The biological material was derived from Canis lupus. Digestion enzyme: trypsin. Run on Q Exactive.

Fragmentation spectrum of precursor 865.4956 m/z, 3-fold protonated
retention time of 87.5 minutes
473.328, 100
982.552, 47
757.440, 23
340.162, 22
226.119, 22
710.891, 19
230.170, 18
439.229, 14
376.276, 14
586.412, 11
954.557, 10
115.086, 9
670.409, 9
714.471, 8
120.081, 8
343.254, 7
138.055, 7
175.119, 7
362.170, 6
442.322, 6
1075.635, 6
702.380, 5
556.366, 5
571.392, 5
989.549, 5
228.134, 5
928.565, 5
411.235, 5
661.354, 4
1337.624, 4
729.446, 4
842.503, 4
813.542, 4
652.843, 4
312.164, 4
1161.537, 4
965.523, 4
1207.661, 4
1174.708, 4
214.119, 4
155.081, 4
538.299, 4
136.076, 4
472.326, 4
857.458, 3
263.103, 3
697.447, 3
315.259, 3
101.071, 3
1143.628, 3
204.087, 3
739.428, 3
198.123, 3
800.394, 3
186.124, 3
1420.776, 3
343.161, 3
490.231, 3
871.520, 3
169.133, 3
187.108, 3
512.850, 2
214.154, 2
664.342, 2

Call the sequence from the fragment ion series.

The uncharged mass of the precursor at m/z 865.4956 (3+) is 2593.465 Da.

Start at 19.018 (water plus a proton) and follow the y series from the C-terminus:
y1 376.276: +357.258 = K(+229.16)
y2 473.328: +97.052 = P
y3 586.412: +113.084 = L/I
y4 714.471: +128.059 = Q
y5 813.542: +99.071 = V
y6 928.565: +115.023 = D
y7 1075.635: +147.070 = F
y8 1174.708: +99.073 = V
Last y ion to whole peptide (MH+): 1419.76 = a gap, left open

b ions: N-terminus first, starting mass one proton (1.007):
b1 343.254: +342.247 = L/I with the terminal +229.16
b2 442.322: +99.068 = V
b3 556.366: +114.044 = N
b4 670.409: +114.043 = N
b5 757.440: +87.031 = S
b7 982.552: +225.112 = perhaps P + Q (order unknown)
b9 1207.661: +225.109 = perhaps P + Q (order unknown)
b11 1420.776: +213.115 = perhaps G + R, or N + V (order unknown)

Result: (+229.16)-LVNNS(225.112 Da)(225.109 Da)(213.115 Da)VFDVQLPK(+229.16), incomplete where a mass is shown. L = Leu or Ile.

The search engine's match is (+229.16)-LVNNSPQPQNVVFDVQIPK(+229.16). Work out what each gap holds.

- PQ: calculated 225.111, observed 225.112
- PQ: calculated 225.111, observed 225.109
- NV: calculated 213.111, observed 213.115
Peptide mass: 2593.463 Da (calculated).

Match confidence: 99%
Fragment assignments: 473.328 [y2], 982.552 [b7], 757.440 [b5], 340.162 [int(PQN)], 226.119 [int(PQ)], 230.170 [whole tag], 439.229 [int(PQNV)], 376.276 [y1], 586.412 [y3], 954.557 [a7], 670.409 [b4], 714.471 [y4], 120.081 [F immonium], 343.254 [b1], 362.170 [int(VFD)], 442.322 [b2], 1075.635 [y7], 556.366 [b3], 228.134 [int(VQ)], 928.565 [y6], 729.446 [a5], 813.542 [y5], 965.523 [b7-NH3], 1207.661 [b9], 1174.708 [y8], 214.119 [int(VN)], 538.299 [int(PQNVV)], 263.103 [int(FD)], 697.447 [y4-NH3], 315.259 [a1], 101.071 [Q immonium], 739.428 [b5-H2O], 198.123 [int(PQ-CO)], 186.124 [int(VN-CO)], 1420.776 [b11], 343.161 [int(DVQ)], 490.231 [int(FDVQ)], 664.342 [int(PQPQNV)]